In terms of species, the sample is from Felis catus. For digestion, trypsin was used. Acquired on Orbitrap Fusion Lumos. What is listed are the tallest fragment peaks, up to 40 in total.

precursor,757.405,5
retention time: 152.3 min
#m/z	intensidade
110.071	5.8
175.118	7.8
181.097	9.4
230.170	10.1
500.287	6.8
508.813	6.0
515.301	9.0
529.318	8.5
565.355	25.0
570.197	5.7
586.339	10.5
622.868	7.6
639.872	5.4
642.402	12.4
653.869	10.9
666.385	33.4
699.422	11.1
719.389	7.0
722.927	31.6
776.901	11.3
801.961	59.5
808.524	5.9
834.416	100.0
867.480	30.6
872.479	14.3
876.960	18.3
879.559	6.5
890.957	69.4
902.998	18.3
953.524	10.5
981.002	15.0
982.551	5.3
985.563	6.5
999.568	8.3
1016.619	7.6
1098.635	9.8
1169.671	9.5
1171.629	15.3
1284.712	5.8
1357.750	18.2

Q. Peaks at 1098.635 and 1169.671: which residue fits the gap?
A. The interval measures 71.036 and matches alanine (A), residue mass 71.037.

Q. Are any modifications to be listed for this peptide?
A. Yes, the following: a TMT 6/10/11-plex tag on the N-terminus and a TMT 6/10/11-plex tag on K29.

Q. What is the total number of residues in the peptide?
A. Peptide length = 31 residues.

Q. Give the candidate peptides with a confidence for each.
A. [TMT6plex]-VADALTQAVAHMDDLPTAMSALSDLHAYK[TMT6plex]LR - 0.99

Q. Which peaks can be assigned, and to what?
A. {"110.071": "immonium H", "175.118": "y(1)", "230.170": "intact tag", "508.813": "y(6)++", "515.301": "b(3)", "565.355": "y(7)++", "586.339": "b(4)", "622.868": "y(8)++", "653.869": "b(11)++", "666.385": "y(9)++", "699.422": "b(5)", "719.389": "b(12)++", "722.927": "y(10)++", "776.901": "b(13)++", "801.961": "y(12)++", "808.524": "y(4)", "834.416": "b(14)++", "867.480": "y(13)++", "879.559": "y(5)", "890.957": "b(15)++", "902.998": "y(14)++", "953.524": "y(15)++", "981.002": "b(17)-H2O++", "999.568": "b(8)", "1016.619": "y(6)", "1098.635": "b(9)", "1169.671": "b(10)"}

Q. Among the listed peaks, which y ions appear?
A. y1, y4, y5, y6, y7, y8, y9, y10, y12, y13, y14 and y15.

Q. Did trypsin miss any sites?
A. Missed cleavage count: 1; located after K29.